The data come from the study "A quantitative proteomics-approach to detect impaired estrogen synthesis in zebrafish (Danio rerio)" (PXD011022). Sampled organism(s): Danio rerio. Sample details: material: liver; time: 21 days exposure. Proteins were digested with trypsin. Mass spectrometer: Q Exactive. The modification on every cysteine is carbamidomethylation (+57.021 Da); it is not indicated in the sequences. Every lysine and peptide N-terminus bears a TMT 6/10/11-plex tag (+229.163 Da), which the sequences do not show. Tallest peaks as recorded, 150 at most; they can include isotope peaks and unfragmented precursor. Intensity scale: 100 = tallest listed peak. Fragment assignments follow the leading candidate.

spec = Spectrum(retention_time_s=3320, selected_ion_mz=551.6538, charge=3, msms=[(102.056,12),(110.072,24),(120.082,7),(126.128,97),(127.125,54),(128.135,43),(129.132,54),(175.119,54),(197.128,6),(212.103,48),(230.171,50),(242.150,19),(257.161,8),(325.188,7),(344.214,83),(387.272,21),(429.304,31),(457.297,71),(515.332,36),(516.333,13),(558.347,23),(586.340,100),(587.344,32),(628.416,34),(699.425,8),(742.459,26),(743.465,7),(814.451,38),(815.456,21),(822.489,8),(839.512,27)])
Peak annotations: E immonium at 102.056 | reporter ion at 126.128 | reporter ion at 127.125 | reporter ion at 128.135 | reporter ion at 129.132 | y1 at 175.119 | internal-PN at 212.103 | tag ion at 230.171 | internal-IQ at 242.150 | y2-NH3 at 257.161 | internal-PNI at 325.188 | b1 at 344.214 | y3 at 387.272 | a2 at 429.304 | b2 at 457.297 | y4 at 515.332 | y4 M+1 at 516.333 | a3 at 558.347 | b3 at 586.340 | b3 M+1 at 587.344 | y5 at 628.416 | b4 at 699.425 | y6 at 742.459 | y6 M+1 at 743.465 | b5 at 814.451 | b5 M+1 at 815.456 | y7-NH3 at 822.489 | y7 at 839.512
Rank 1: NLEIDPNIQIVR
Confidence: 99%
Alternatives: nothing close
Elemental formula: C70[13C]4H126N19[15N]O22 | Backbone bonds with an ion: 10 of 11 | From protein: Keratin, type II cytoskeletal 8 (krt8, Q6NWF6) | Location: 101-112 | Organism: Danio rerio | Cleavage: one end was not made by the enzyme